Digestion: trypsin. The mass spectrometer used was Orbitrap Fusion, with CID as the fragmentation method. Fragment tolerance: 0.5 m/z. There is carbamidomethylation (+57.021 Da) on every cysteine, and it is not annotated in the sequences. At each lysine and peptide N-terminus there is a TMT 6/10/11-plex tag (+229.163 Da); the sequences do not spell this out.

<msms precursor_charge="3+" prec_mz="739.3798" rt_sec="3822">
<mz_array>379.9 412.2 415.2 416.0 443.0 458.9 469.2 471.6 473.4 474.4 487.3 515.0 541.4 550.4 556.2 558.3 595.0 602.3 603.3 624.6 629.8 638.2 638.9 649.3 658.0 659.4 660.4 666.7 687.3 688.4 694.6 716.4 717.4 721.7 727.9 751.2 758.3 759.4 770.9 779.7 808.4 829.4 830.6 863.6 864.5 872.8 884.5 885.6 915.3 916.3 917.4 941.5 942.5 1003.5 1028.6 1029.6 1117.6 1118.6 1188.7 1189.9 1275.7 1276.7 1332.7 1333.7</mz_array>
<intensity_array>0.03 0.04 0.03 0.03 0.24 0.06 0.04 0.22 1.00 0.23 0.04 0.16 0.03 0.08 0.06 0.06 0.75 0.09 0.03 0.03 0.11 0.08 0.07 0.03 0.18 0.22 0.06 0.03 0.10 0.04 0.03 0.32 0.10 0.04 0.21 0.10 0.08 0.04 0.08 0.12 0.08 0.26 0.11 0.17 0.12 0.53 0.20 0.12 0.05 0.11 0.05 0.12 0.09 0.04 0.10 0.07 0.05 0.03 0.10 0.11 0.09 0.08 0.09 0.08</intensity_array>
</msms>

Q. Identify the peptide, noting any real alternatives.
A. DAAAEAASSNASGPAGGEPK (99%)

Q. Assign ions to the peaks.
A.
443.0 → y7^2+
469.2 → b3-18
473.4 → y2
474.4 → y2 M+1
487.3 → b3
515.0 → y9^2+
558.3 → b4
595.0 → b11^2+
602.3 → y3
603.3 → y3 M+1
638.2 → b12^2+
658.0 → b13-18^2+
659.4 → y4
660.4 → y4 M+1
687.3 → b5
688.4 → b5 M+1
694.6 → y13^2+
716.4 → y5
717.4 → y5 M+1
751.2 → b15^2+
758.3 → b6
759.4 → b6 M+1
779.7 → b16^2+
829.4 → b7
830.6 → b7 M+1
863.6 → b18-18^2+
872.8 → b18^2+
884.5 → y7
885.6 → y7 M+1
916.3 → b8
917.4 → b8 M+1
941.5 → y8
942.5 → y8 M+1
1003.5 → b9
1028.6 → y9
1029.6 → y9 M+1
1117.6 → b10
1118.6 → b10 M+1
1188.7 → b11
1275.7 → b12
1276.7 → b12 M+1
1332.7 → b13
1333.7 → b13 M+1

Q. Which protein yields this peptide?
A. AP-3 complex subunit beta (PAPYR_3863, A0ABQ8URH9), residues 244 to 263.

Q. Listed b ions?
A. b3, b4, b5, b6, b7, b8, b9, b10, b11, b12, b13, b15, b16 and b18.

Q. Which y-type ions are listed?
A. y2, y3, y4, y5, y7, y8, y9 and y13.

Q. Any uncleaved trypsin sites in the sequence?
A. No missed sites.